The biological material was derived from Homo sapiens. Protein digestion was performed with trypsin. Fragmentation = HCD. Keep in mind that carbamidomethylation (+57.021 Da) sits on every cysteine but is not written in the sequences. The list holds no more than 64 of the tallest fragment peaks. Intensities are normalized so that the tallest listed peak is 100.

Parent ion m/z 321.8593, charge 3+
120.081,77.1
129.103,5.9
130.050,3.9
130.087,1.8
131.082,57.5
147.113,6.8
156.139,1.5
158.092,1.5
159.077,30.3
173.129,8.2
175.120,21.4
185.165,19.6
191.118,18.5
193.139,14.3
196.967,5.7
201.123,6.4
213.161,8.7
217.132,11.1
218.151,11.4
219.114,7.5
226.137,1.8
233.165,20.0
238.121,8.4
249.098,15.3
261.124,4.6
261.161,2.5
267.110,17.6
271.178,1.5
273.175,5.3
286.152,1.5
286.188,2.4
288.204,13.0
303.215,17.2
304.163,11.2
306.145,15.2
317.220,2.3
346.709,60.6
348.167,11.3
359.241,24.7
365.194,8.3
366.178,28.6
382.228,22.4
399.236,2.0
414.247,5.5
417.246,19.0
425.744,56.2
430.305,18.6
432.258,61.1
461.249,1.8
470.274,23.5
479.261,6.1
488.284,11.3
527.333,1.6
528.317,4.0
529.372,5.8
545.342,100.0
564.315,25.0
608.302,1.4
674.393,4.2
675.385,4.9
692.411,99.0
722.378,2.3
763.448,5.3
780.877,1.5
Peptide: ISAFIERK
Posterior probability: 99%
Monoisotopic mass: 962.5549 Da
Matched intensity: 66%
Source protein: MAP3K12-binding inhibitory protein 1 (MBIP, Q9NS73)
Location: 163-170
Taxon: Homo sapiens
Neutral mass: 962.556 Da
Ion assignments:
- 545.34: y4
- 692.41: y5
- 120.08: F immonium
- 432.26: y3
- 346.71: y5 2+
- 131.08: int SA-CO
- 425.74: y7 2+
- 159.08: int SA
- 382.23: y6 2+
- 233.17: int FI-CO
- 191.12: int AF-CO
- 303.22: y2
- 306.15: int SAF
- 173.13: a2
- 219.11: int AF
- 147.11: y1
- 201.12: b2
- 129.10: y1-H2O
- 414.25: y3-H2O
- 273.18: y4 2+
- 763.45: y6
- 675.39: y5-NH3
- 528.32: y4-NH3
- 261.16: int FI
- 286.19: y2-NH3
- 399.24: int IER
- 130.09: y1-NH3
- 527.33: y4-H2O
- 286.15: int ER